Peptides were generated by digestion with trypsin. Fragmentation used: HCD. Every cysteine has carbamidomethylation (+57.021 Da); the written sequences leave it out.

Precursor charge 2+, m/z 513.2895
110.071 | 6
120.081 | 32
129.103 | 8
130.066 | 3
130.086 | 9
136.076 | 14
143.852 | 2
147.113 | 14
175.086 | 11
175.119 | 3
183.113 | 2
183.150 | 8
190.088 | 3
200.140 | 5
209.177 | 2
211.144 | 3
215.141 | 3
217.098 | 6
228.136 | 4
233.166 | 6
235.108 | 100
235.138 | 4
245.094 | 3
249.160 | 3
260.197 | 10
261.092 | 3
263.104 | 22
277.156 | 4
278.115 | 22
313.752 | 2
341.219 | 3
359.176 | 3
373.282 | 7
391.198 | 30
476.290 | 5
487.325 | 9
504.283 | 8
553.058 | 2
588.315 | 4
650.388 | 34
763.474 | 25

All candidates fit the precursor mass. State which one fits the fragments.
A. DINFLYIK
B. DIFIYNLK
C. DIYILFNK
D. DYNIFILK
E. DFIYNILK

Selected: E, DFIYNILK. The number of matched b and y ions is 2 for A, 3 for B, 1 for C, 3 for D and 7 for E.

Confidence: confident
Fragment ions: 120.081: Imm-F | 129.103: y_1-18 | 130.086: y_1-17 | 136.076: Imm-Y | 147.113: y_1 | 200.140: int NI-28 | 228.136: int NI | 235.108: a_2 | 245.094: b_2-18 | 249.160: int IY-28 | 260.197: y_2 | 263.104: b_2 | 277.156: int IY | 278.115: int YN | 341.219: int NIL | 373.282: y_3 | 391.198: int IYN | 487.325: y_4 | 504.283: prec-18^2 | 650.388: y_5 | 763.474: y_6